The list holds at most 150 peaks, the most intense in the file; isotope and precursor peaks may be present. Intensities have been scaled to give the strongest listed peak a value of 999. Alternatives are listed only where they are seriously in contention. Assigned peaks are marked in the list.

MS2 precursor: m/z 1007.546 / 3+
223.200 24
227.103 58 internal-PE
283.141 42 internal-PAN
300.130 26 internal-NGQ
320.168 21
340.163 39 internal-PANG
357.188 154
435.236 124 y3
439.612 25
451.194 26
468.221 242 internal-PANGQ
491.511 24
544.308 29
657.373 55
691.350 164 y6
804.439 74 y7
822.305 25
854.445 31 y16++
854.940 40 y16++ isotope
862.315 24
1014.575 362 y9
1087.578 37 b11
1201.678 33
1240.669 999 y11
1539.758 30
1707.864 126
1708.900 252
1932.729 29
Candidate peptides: {"TVGLNATPSFVIIPANGQPEPIIGAQPYR": "probable"}
Modifications: none | Chemical formula: C138H218N36O40 | Explained intensity: 72% | Bond coverage: 7 of 28 | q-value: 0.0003 | Residues the ladder does not order: T1-V11, P14-Q18, P19-E20, P21-I22, G24-Q26, P27-R29

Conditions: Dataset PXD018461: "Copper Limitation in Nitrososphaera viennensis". Material from Nitrososphaera viennensis EN76 was analysed. Sample conditions: strain: EN76; material: cells; treatment: copper limitation (TETA chelator); time: 13 days; extract: TRIzol protein extract. Cleavage enzyme: trypsin. Spectra were acquired on Q Exactive Plus. Note that fragments of known charge are reported as if singly charged.